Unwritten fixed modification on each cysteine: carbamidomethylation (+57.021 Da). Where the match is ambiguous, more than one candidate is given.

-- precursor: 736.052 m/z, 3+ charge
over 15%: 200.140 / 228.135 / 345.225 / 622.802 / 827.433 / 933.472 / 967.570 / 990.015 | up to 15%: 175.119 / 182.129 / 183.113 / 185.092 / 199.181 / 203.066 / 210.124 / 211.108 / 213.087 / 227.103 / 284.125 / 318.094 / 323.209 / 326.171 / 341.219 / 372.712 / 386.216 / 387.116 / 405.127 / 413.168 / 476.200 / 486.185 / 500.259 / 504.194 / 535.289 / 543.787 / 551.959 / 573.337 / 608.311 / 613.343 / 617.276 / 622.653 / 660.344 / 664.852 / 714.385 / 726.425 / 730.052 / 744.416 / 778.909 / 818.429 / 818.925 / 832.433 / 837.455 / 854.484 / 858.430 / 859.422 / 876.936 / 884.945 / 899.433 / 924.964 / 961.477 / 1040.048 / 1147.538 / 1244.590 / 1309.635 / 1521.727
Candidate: QVLPDPEVLEAVGDRQDGLR 99%
Molecular formula: C94H156N28O33 | Calculated monoisotopic mass: 2205.1390 Da | Explained intensity: 66% | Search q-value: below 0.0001 | Protein: Pre-B-cell leukemia transcription factor-interacting protein 1 (PBXIP1, Q96AQ6) | Species: Homo sapiens | Measured neutral mass: 2205.134 Da | Residues whose order the peaks leave open: Q1-V2, A11-D14, R15-D17, G18-L19
Ion assignments:
- 175.119: y1
- 185.092: int. PD-CO
- 200.140: a2
- 210.124: b2-H2O
- 211.108: b2-NH3
- 213.087: int. PD
- 227.103: int. PE
- 228.135: b2
- 323.209: b3-H2O
- 326.171: int. LPD
- 341.219: b3
- 345.225: y3
- 372.712: y6^2
- 535.289: b5-H2O
- 543.787: y10^2
- 608.311: y11^2
- 622.653: y17^3
- 660.344: y18^3
- 664.852: y12^2
- 714.385: y13^2
- 730.052: precursor-H2O^3
- 744.416: y6
- 778.909: y14^2
- 818.429: y15-H2O^2
- 818.925: y15-NH3^2
- 827.433: y15^2
- 884.945: y16^2
- 899.433: y8-NH3
- 924.964: y17-NH3^2
- 933.472: y17^2
- 990.015: y18^2
Probably co-isolated: SDDSVIQLLNPNR, charge 2, m/z 735.88; its peaks: b2 203.066, b3 318.094, y3 386.216, b4 405.127, y4 500.259, b5 504.194, y5 613.343, b6 617.276, y6 726.425, y7 854.484, y8 967.570

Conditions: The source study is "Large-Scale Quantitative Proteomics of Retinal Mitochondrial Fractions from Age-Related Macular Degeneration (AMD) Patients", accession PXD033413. In terms of species, the sample is from Homo sapiens. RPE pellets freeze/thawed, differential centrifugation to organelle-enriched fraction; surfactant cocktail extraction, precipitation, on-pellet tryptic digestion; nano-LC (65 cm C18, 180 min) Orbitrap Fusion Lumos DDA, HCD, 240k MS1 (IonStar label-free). Experimental condition: material: retinal pigment epithelium, organelle-enriched fraction; clinical group: early AMD (Minnesota Grading System stage 2). Protease: trypsin. Tandem mass spectra were obtained on Orbitrap Fusion Lumos.